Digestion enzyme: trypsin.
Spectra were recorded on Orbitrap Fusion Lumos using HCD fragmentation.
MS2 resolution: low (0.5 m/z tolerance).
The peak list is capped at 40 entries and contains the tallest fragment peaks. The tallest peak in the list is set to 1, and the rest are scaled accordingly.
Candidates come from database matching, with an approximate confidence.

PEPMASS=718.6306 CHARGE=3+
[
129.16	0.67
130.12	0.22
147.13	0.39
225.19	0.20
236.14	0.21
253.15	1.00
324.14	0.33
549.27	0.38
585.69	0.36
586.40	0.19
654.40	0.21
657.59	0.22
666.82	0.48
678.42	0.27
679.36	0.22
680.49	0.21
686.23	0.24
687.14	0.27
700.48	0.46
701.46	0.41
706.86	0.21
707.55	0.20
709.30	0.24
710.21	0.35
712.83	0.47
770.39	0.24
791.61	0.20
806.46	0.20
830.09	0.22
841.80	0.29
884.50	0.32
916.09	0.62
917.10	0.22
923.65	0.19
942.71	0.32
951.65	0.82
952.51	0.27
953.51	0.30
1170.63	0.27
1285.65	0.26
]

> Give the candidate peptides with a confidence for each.
DHAGDNC[+57.0215]VDGC[+57.0215]FKEC[+57.0215]GGKK 99%

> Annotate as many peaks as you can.
129.16 = y1-H2O, 147.13 = y1, 225.19 = a2, 236.14 = b2-NH3, 253.15 = b2, 324.14 = b3, 549.27 = y5, 585.69 = y10++, 678.42 = y6, 712.83 = p-H2O+++, 770.39 = b7, 806.46 = y7, 830.09 = y14++, 916.09 = y16++, 951.65 = y17++, 953.51 = y8, 1170.63 = y10, 1285.65 = y11